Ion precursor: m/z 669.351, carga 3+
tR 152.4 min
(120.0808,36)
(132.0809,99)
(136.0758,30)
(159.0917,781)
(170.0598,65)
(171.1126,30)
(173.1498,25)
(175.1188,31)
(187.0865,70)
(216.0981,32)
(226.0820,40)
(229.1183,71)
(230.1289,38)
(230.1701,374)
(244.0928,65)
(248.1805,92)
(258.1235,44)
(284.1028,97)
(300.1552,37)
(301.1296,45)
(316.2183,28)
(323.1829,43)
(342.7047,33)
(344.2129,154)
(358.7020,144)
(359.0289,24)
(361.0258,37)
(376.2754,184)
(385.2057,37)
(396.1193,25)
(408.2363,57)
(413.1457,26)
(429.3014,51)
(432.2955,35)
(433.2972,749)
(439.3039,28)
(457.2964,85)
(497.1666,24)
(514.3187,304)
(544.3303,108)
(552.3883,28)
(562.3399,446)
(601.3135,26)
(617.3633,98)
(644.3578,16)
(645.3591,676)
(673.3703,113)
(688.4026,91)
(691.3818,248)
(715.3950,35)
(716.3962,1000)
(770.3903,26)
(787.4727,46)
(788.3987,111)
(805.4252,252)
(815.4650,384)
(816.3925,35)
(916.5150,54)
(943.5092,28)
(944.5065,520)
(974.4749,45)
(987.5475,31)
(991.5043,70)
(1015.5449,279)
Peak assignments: 376.2754: y1+ +K[+229.1629], 433.2972: y2+ +G, 562.3399: y3+ +E, 691.3818: y4+ +E, 805.4252: y5+ +N, 991.5043: y6+ +W, 344.2129: b1+ +[+229.1629]-N, 457.2964: b2+ +L, 514.3187: b3+ +G, 645.3591: b4+ +M, 716.3962: b5+ +A, 815.4650: b6+ +V, 944.5065: b7+ +E, 1015.5449: b8+ +A, 544.3303: y3-H2O+, 673.3703: y4-H2O+, 788.3987: y5-NH3+, 974.4749: y6-NH3+, 316.2183: a1+, 429.3014: a2+, 617.3633: a4+, 688.4026: a5+, 787.4727: a6+, 916.5150: a7+, 987.5475: a8+, 171.1126: internal LG, 216.0981: internal NE-CO, 226.0820: internal NE-H2O, 229.1183: internal VE, 230.1289: internal AW-CO, 244.0928: internal NE, 258.1235: internal AW, 300.1552: internal AVE, 301.1296: internal WN, 159.0917: imm(W), 230.1701: intact tag
Proposed peptide: [+229.1629]-NLGMAVEAWNEEGK[+229.1629] (confident)
Mods: a TMT 6/10/11-plex tag on the N-terminus and a TMT 6/10/11-plex tag on K14
Calculated monoisotopic mass: 2005.0345 Da
Matched intensity: 86%
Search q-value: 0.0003
From protein: Acetoacetyl-CoA synthetase (AACS, Q86V21)
Protein positions: 463-476
Precursor neutral mass: 2005.031 Da

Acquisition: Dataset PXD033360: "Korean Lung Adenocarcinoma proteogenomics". Sample species: Homo sapiens. The sample: material: lung tissue; clinical group: never-smoker lung adenocarcinoma without EGFR or ALK alteration; extract: tryptic peptides, high-pH reversed-phase fraction, global proteome; fraction: 10. Digestion was done with trypsin. Instrument used: Q Exactive. Fragmentation used: HCD.